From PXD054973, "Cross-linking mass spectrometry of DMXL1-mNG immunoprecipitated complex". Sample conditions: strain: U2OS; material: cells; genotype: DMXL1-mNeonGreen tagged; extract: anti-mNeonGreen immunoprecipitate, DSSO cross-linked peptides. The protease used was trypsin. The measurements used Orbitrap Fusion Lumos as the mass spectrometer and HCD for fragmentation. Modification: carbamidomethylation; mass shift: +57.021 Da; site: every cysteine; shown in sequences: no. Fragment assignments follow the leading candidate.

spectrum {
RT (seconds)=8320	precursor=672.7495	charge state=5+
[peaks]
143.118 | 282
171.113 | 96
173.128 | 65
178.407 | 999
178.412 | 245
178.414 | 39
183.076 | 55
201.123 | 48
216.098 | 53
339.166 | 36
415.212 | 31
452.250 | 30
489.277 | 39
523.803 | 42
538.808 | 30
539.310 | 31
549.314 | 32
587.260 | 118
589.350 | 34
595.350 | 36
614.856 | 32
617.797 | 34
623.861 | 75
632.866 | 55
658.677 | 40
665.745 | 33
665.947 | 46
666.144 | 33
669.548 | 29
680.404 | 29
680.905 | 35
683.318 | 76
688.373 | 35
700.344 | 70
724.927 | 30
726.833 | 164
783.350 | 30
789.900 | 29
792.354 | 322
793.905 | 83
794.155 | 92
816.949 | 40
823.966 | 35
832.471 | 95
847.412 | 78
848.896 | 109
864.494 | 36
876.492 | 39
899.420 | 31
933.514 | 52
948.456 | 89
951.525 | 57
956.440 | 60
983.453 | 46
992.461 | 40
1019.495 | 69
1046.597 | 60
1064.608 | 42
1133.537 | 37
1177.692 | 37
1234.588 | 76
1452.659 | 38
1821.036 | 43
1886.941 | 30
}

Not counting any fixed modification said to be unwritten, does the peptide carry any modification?
Nope.

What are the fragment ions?
415.212: y(3)
587.260: y(5)
700.344: y(6)
847.412: y(7)
948.456: y(8)
1019.495: y(9)
1133.537: y(10)
1234.588: y(11)
617.797: y(11)(2+)
683.318: y(12)(2+)
1452.659: y(13)
726.833: y(13)(2+)
792.354: y(14)(2+)
848.896: y(15)(2+)
899.420: y(16)(2+)
956.440: y(17)(2+)
171.113: b(2)
864.494: b(8)
951.525: b(9)
1064.608: b(10)
1177.692: b(11)
589.350: b(11)(2+)
632.866: b(12)(2+)
724.927: b(14)(2+)
832.471: b(16)(2+)
783.350: y(14)-H2O(2+)
983.453: y(18)-NH3(2+)
933.514: b(9)-H2O
1046.597: b(10)-H2O
523.803: b(10)-H2O(2+)
623.861: b(12)-H2O(2+)
680.404: b(13)-H2O(2+)
823.966: b(16)-NH3(2+)
143.118: a(2)
173.128: int(VT-CO)
201.123: int(VT)
216.098: int(NT)
680.905: b(13)-H2O(2+) 13C

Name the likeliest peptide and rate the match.
AVTTQHLLSIISLANTLMSMTNATFIGDHMK - very strong, 99%

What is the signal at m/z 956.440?
m/z 956.440 is identified as y(17)(2+), representing the last 17 residues (NTLMSMTNATFIGDHMK), charge 2+.